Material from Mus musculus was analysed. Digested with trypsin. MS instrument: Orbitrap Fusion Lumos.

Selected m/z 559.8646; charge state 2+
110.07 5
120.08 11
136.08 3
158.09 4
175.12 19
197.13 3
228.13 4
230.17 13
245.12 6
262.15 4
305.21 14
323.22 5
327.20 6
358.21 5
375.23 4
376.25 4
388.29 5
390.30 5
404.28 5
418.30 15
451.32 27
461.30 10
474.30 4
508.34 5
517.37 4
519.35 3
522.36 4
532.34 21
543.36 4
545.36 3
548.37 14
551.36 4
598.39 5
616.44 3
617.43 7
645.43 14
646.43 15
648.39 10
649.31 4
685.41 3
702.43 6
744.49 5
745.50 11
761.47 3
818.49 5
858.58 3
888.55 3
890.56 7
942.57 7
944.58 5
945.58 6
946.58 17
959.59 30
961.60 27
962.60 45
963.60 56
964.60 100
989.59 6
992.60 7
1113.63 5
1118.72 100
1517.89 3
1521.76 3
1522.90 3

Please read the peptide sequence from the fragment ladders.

The precursor sits at m/z 559.8646 with charge 2+, so the neutral mass is 1117.715 Da.

y series, read from the C-terminus, beginning at water plus a proton (19.018):
y1 175.12: +156.10 = R
y2 262.15: +87.03 = S
y3 375.23: +113.08 = L/I
y4 474.30: +99.07 = V
From the final y ion to the full peptide (MH+): 644.42 = an unresolved gap

With a proton (1.007) as the starting point, the b ladder from the N-terminus reads:
b1 418.30: +417.29 = L/I with the terminal +304.21
b2 532.34: +114.04 = N
b3 645.43: +113.09 = L/I
b4 744.49: +99.06 = V
Delta (MH+ - H2O - last b): 356.22 = an unresolved gap

Peptide match [TMTpro]-INIVLSR; calc. mass 1117.714 Da. Telling L from I takes more than these masses.

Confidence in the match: 0.95
Fragment ions:
y1-NH3	158.09
y1	175.12
y2-NH3	245.12
y2	262.15
intact tag	305.21
y3-NH3	358.21
y3	375.23
a1	390.30
b1	418.30
y4	474.30
b2	532.34
a3	617.43
b3	645.43
b4	744.49
prec	1118.72